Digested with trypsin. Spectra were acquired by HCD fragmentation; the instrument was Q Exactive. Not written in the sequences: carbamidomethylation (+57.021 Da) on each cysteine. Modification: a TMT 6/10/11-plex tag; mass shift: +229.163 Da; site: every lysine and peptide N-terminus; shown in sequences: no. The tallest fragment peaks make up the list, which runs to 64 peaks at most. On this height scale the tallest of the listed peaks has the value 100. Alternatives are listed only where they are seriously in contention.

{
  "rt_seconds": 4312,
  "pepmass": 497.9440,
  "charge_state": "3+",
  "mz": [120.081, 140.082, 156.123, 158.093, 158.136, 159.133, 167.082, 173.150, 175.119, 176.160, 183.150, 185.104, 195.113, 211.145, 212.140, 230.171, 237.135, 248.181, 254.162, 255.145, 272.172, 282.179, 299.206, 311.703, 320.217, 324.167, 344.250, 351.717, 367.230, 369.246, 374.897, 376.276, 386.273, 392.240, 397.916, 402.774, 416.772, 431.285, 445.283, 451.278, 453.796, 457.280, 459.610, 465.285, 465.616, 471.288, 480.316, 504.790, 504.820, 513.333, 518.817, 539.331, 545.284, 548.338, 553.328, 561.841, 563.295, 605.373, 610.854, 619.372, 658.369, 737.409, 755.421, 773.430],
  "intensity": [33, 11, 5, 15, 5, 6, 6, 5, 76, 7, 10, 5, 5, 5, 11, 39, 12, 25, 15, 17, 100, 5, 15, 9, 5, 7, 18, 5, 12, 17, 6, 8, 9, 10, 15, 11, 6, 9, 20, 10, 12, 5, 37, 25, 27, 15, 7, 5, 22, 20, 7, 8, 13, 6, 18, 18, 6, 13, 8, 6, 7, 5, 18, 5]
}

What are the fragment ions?
175.12 [y1 +R], 272.17 [y2 +P], 386.27 [b1 +R], 320.22 [b3++ +PR], 453.80 [b6++ +PLG], 158.09 [y1-NH3], 254.16 [y2-H2O], 255.15 [y2-NH3], 545.28 [y5-H3PO4], 658.37 [y6-H3PO4], 755.42 [y7-H3PO4], 504.79 [y9-H3PO4++], 311.70 [b3-NH3++], 416.77 [b5-NH3++], 445.28 [b6-NH3++], 518.82 [b7-NH3++], 561.84 [b8-H3PO4++], 465.29 [parent-H3PO4+++], 183.15 [internal PL-CO], 211.15 [internal PL], 120.08 [imm F], 230.17 [intact tag], 465.62 [parent-H3PO4+++ isotope]

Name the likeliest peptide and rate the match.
{"RPRPLGFS(+79.97)PR": 0.99}